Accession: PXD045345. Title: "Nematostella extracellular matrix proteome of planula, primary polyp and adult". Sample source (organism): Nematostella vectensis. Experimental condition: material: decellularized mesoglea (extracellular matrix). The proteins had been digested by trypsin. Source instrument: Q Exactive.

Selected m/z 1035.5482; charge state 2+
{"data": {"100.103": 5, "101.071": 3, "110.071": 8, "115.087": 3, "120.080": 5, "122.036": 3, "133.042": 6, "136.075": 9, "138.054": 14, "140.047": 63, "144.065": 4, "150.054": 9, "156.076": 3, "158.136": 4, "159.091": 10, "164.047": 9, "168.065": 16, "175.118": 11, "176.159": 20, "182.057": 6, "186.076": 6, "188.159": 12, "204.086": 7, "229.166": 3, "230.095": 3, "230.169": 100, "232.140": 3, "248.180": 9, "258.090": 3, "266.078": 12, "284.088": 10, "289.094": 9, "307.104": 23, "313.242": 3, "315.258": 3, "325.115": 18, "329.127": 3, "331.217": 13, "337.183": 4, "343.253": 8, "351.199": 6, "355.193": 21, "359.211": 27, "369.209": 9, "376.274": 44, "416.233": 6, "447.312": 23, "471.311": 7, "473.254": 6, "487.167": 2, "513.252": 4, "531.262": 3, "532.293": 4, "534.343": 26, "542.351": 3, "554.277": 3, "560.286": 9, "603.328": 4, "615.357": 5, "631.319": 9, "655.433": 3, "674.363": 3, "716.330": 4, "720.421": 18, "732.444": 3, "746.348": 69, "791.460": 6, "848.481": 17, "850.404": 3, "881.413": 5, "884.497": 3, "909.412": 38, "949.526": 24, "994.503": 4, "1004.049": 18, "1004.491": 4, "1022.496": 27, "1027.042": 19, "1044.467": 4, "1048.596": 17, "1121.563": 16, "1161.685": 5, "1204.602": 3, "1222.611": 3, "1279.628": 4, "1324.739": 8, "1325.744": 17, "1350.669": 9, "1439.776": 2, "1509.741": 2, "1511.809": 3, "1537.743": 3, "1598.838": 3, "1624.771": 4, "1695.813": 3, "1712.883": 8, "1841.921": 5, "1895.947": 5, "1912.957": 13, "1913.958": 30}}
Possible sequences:
- [+229.1629]-EGGSADYIVTGAWSAK[+229.1629] | 0.99
PTMs: a TMT 6/10/11-plex tag on the N-terminus and a TMT 6/10/11-plex tag on K16; Elemental formula: C87[13C]8H146N20[15N]2O29; Calculated monoisotopic mass: 2069.0835 Da; Precursor mass error: -0.8 ppm; Intensity explained: 52%; Precursor neutral mass: 2069.082 Da; Order not fixed by the main ion series: none
Ions assigned: {"376.274": "y_1 +K[+229.1629]", "447.312": "y_2 +A", "534.343": "y_3 +S", "720.421": "y_4 +W", "791.460": "y_5 +A", "848.481": "y_6 +G", "949.526": "y_7 +T", "1048.596": "y_8 +V", "1161.685": "y_9 +I", "1324.739": "y_10 +Y", "1439.776": "y_11 +D", "359.211": "b_1 +[+229.1629]-E", "416.233": "b_2 +G", "473.254": "b_3 +G", "560.286": "b_4 +S", "631.319": "b_5 +A", "746.348": "b_6 +D", "909.412": "b_7 +Y", "1022.496": "b_8 +I", "1121.563": "b_9 +V", "1222.611": "b_10 +T", "1279.628": "b_11 +G", "1350.669": "b_12 +A", "1004.491": "b_8-H2O", "1204.602": "b_10-H2O", "331.217": "a_1", "532.293": "a_4", "603.328": "a_5", "881.413": "a_7", "994.503": "a_8", "1027.042": "precursor-NH3²⁺", "136.075": "Imm-Y", "159.091": "Imm-W", "230.169": "intact tag"}